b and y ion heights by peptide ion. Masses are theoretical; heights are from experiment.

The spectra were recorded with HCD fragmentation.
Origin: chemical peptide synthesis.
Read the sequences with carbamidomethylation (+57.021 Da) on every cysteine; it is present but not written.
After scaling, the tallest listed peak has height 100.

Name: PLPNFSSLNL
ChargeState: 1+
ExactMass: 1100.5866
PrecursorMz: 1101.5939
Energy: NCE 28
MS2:
211.144: 4 <b2>
246.145: 1 <y2>
422.240: 5 <b4>
569.308: 14 <b5>
656.340: 11 <b6>
680.361: 4 <y6>
743.372: 11 <b7>
856.456: 14 <b8>
891.457: 100 <y8>
970.499: 10 <b9>
1004.541: 6 <y9>
END

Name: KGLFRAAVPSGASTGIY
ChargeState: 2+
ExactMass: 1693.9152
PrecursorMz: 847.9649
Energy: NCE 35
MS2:
182.081: 16 <y1>
186.124: 2 <b2>
295.165: 11 <y2>
299.208: 2 <b3>
422.264: 6 <b8(2+)>
446.276: 2 <b4>
453.234: 2 <y4>
470.790: 5 <b9(2+)>
514.306: 6 <b10(2+)>
542.817: 17 <b11(2+)>
578.335: 39 <b12(2+)>
602.377: 8 <b5>
621.851: 17 <b13(2+)>
625.330: 1 <y13(2+)>
672.375: 6 <b14(2+)>
673.414: 4 <b6>
700.886: 26 <b15(2+)>
744.452: 24 <b7>
757.428: 5 <b16(2+)>
843.520: 100 <b8>
852.410: 11 <y9>
940.573: 3 <b9>
1027.605: 6 <b10>
1084.626: 11 <b11>
1155.663: 20 <b12>
1242.695: 6 <b13>
1343.743: 3 <b14>
1396.722: 2 <y14>
1400.765: 23 <b15>
1509.806: 1 <y15>
1566.828: 4 <y16>
END

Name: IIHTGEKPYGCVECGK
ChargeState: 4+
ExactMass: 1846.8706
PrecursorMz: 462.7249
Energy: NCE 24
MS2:
147.113: 3 <y1>
204.134: 9 <y2>
227.175: 3 <b2>
247.107: 3 <y4(2+)>
296.642: 9 <y5(2+)>
364.165: 43 <y3>
364.234: 10 <b3>
366.198: 1 <b10(3+)>
376.657: 4 <y6(2+)>
390.224: 2 <b7(2+)>
419.541: 16 <b11(3+)>
465.282: 3 <b4>
493.208: 90 <y4>
495.555: 2 <y13(3+)>
520.282: 4 <b9(2+)>
535.226: 13 <y9(2+)>
541.241: 24 <y14(3+)>
548.793: 24 <b10(2+)>
567.929: 1 <b15(3+)>
578.936: 75 <y15(3+)>
592.276: 38 <y5>
599.273: 2 <y10(2+)>
628.808: 100 <b11(2+)>
651.346: 5 <b6>
663.794: 1 <y11(2+)>
678.342: 19 <b12(2+)>
692.305: 5 <y12(2+)>
742.829: 16 <y13(2+)>
752.307: 2 <y6>
809.328: 1 <y7>
1069.444: 1 <y9>
END

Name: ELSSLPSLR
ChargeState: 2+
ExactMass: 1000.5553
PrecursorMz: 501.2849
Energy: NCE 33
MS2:
175.119: 13 <y1>
236.648: 5 <y4(2+)>
243.134: 8 <b2>
288.203: 2 <y2>
330.166: 1 <b3>
375.235: 5 <y3>
472.288: 100 <y4>
585.372: 20 <y5>
672.404: 21 <y6>
759.436: 63 <y7>
872.520: 1 <y8>
END